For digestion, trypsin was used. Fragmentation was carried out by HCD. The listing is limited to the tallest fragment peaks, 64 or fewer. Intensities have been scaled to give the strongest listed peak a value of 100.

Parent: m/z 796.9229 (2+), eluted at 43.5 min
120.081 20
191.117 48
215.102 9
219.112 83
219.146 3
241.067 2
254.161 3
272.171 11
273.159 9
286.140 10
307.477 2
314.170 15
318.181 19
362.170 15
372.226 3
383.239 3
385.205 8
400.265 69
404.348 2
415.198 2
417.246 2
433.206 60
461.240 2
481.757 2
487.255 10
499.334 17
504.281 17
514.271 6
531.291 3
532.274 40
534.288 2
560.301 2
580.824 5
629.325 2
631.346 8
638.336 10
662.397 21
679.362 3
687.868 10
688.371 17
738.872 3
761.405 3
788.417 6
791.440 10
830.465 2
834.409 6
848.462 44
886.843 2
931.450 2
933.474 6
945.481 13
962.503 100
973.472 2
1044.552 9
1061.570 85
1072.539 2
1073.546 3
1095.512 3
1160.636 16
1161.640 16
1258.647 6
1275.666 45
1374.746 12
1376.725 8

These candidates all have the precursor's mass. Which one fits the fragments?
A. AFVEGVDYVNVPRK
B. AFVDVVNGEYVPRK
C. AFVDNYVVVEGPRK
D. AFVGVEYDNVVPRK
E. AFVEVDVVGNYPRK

B, i.e. AFVDVVNGEYVPRK.

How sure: very strong
Fragment ions: y(3) = 400.265, y(4) = 499.334, y(5) = 662.397, y(6) = 791.440, y(7) = 848.462, y(8) = 962.503, y(8)++ = 481.757, y(9) = 1061.570, y(9)++ = 531.291, y(10) = 1160.636, y(10)++ = 580.824, y(11) = 1275.666, y(11)++ = 638.336, y(12) = 1374.746, y(12)++ = 687.868, y(13)++ = 761.405, b(2) = 219.112, b(3) = 318.181, b(4) = 433.206, b(5) = 532.274, b(6) = 631.346, b(9) = 931.450, y(3)-NH3 = 383.239, y(8)-NH3 = 945.481, y(9)-NH3 = 1044.552, y(11)-NH3 = 1258.647, y(12)-NH3++ = 679.362, b(4)-H2O = 415.198, a(2) = 191.117, a(5) = 504.281, p-NH3++ = 788.417, internal-VD = 215.102, internal-PR = 254.161, internal-VDV = 314.170, internal-FVD = 362.170, internal-FVDV = 461.240, F immonium = 120.081, y(12)++ isotope = 688.371, y(10) isotope = 1161.640